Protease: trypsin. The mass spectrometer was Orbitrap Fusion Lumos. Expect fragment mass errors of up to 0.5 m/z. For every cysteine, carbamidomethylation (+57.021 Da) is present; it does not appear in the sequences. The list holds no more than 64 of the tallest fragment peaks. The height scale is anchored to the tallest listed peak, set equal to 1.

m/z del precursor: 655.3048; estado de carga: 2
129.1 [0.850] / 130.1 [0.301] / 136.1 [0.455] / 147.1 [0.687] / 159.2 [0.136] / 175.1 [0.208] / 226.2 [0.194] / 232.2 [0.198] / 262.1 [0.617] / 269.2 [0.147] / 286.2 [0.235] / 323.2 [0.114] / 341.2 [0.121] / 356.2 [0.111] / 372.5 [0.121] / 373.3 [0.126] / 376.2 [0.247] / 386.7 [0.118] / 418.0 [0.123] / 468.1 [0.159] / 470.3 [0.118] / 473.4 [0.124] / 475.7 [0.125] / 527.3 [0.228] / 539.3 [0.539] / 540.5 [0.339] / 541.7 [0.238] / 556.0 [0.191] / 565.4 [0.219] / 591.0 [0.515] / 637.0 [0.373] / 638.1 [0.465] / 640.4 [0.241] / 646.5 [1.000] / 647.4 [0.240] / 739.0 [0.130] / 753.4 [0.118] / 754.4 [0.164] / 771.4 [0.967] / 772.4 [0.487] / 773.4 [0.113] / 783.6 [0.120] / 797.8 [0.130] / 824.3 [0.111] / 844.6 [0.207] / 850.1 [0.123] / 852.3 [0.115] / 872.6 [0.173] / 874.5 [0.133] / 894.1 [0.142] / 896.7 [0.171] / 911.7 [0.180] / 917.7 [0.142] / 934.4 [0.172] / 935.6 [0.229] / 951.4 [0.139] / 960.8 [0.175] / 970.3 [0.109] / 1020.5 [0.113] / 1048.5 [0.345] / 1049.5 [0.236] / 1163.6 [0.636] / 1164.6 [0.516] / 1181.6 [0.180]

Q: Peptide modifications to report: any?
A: The answer is no.

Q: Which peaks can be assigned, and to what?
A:
  129.1 y_1-H2O
  136.1 imm. Y
  147.1 y_1
  262.1 y_2
  269.2 b_2-NH3
  286.2 b_2
  376.2 y_3
  527.3 b_4
  539.3 y_4
  591.0 y_9++
  646.5 p-H2O++
  753.4 b_6-H2O
  754.4 b_6-NH3
  771.4 b_6
  772.4 b_6 isotope
  934.4 b_7
  1020.5 a_8
  1048.5 b_8
  1049.5 b_8 isotope
  1163.6 b_9
  1164.6 b_9 isotope

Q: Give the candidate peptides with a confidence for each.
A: ERIQEDYNDK [confident]